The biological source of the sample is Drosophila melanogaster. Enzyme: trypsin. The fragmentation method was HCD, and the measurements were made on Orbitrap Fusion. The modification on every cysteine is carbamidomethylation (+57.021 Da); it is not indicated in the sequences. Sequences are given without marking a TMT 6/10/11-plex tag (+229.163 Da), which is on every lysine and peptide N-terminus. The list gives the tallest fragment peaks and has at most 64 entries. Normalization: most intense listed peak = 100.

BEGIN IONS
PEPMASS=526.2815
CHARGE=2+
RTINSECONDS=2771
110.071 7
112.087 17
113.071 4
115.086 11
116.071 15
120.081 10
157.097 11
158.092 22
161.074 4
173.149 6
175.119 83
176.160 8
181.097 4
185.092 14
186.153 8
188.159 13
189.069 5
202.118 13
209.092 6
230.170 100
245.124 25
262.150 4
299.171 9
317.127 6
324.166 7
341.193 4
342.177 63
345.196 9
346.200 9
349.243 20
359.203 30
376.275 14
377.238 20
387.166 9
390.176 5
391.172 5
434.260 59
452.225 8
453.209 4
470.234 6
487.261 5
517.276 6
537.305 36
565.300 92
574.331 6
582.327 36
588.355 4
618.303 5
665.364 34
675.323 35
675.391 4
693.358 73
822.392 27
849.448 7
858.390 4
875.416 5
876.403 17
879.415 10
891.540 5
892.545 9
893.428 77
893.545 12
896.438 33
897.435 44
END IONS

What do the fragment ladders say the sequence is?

Neutral mass 1050.548 Da (precursor m/z 526.2815, 2+).

The y-ion series, read from the C-terminus, with a start of 19.018 (water plus a proton):
y1 175.119: +156.101 = R
y2 262.150: +87.031 = S
y3 359.203: +97.053 = P
y4 487.261: +128.058 = Q
y5 618.303: +131.042 = M
y6 675.323: +57.020 = G
Subtract the last y ion from the whole peptide (MH+): 376.23 = F with the terminal +229.16

b series, N-terminal residue first, counted from a proton (1.007):
b1 377.238: +376.231 = F with the terminal +229.16
b2 434.260: +57.022 = G
b3 565.300: +131.040 = M
b4 693.358: +128.058 = Q
Going from the last b ion to the whole peptide (MH+ minus water): 340.19 = a gap of unknown composition

The assignment is FGMQPSR, and calculation gives its mass as 1050.548 Da.

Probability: 99%
Assigned peaks: 112.087 -> imm(R-NH3) | 120.081 -> imm(F) | 157.097 -> int PS-CO | 158.092 -> y1-NH3 | 161.074 -> int GM-CO | 175.119 -> y1 | 185.092 -> int PS | 189.069 -> int GM | 230.170 -> intact tag | 245.124 -> y2-NH3 | 262.150 -> y2 | 317.127 -> int GMQ | 341.193 -> y3-H2O | 342.177 -> y3-NH3 | 349.243 -> a1 | 359.203 -> y3 | 377.238 -> b1 | 434.260 -> b2 | 470.234 -> y4-NH3 | 487.261 -> y4 | 517.276 -> p-H2O++ | 537.305 -> a3 | 565.300 -> b3 | 618.303 -> y5 | 665.364 -> a4 | 675.323 -> y6 | 693.358 -> b4